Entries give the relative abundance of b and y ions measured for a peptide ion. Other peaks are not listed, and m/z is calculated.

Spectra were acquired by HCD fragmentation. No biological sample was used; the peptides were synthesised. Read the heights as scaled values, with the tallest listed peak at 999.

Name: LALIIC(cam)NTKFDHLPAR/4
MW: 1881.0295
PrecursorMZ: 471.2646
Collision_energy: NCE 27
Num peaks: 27
172.108 10 y3 2+
175.119 50 y1
185.128 460 b2
297.180 50 y5 2+
298.213 150 b3
343.209 390 y3
354.693 10 y6 2+
411.297 30 b4
428.227 20 y7 2+
453.559 100 y11 3+
456.293 80 y4
491.254 519 y12 3+
492.275 20 y8 2+
528.949 390 y13 3+
542.799 50 y9 2+
566.643 509 y14 3+
590.322 210 y15 3+
593.352 70 y5
599.820 170 y10 2+
679.835 759 y11 2+
708.379 30 y6
713.879 20 b12 2+
736.377 999 y12 2+
792.919 260 y13 2+
855.447 50 y7
983.542 20 y8
1084.590 10 y9

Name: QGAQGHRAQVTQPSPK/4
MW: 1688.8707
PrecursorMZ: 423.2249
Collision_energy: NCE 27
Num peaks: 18
147.113 166 y1
186.087 22 b2
214.629 333 y4 2+
244.166 866 y2
257.124 78 b3
312.158 55 b9 3+
331.198 255 y3
403.704 67 b8 2+
428.250 999 y4
467.734 111 b9 2+
517.268 144 b10 2+
521.278 189 y15 3+
556.309 122 y5
567.792 366 b11 2+
624.844 44 y11 2+
631.821 44 b12 2+
653.355 144 y12 2+
657.357 244 y6

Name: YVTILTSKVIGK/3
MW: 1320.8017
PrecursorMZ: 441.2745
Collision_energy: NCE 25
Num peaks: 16
147.113 30 y1
204.134 50 y2
263.139 190 b2
317.218 30 y3
364.187 20 b3
366.734 20 y7 2+
416.287 20 y4
423.276 230 y8 2+
479.818 100 y9 2+
530.342 999 y10 2+
544.382 20 y5
579.876 230 y11 2+
631.414 80 y6
732.461 200 y7
845.545 320 y8
958.630 20 y9